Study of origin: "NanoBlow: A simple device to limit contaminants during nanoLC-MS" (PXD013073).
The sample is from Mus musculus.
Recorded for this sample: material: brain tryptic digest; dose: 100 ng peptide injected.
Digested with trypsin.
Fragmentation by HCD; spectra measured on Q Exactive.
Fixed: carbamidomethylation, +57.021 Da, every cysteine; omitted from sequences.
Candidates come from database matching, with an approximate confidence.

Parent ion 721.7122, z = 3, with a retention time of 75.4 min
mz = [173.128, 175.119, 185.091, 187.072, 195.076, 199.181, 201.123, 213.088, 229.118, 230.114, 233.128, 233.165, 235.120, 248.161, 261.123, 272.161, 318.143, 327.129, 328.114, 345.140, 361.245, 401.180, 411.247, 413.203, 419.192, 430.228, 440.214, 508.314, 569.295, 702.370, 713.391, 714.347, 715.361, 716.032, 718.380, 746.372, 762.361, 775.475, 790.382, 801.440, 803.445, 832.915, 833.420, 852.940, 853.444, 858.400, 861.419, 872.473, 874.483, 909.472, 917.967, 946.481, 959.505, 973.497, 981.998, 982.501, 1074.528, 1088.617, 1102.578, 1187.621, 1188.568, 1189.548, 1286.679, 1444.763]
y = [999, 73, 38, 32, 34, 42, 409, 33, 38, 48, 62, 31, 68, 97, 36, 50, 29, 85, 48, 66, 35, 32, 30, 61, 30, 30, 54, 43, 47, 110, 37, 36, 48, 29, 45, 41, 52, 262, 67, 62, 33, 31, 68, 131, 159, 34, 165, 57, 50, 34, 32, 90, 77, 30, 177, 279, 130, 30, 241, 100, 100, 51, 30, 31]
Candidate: SIAGGIDNPHVPDDPGIFITK
P(correct): 0.99
Calculated mass: 2162.1008 Da; Precursor mass error: +6.5 ppm; Intensity explained: 57%; Backbone bonds with an ion: 10 of 20; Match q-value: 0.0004; Organism: Mus musculus; Cleavage: one end was not made by the enzyme; Stretches of unproven order: S1-I2, G5-I6, D7-N8, P9-V11, P12-D14, P15-I17, T20-K21
Labelled peaks:
a2	173.128
PD-CO internal	185.091
b2	201.123
PD internal	213.088
ID internal	229.118
PH internal	235.120
y2	248.161
b3	272.161
DNP internal	327.129
PDD internal	328.114
y3	361.245
IDNP internal	440.214
y4	508.314
p-NH3 3+	716.032
y13 2+	718.380
y7	775.475
y15 2+	832.915
y17 2+	917.967
y18 2+	946.481
y19-NH3 2+	973.497
y19 2+	981.998
y19 2+ M+1	982.501
y10	1102.578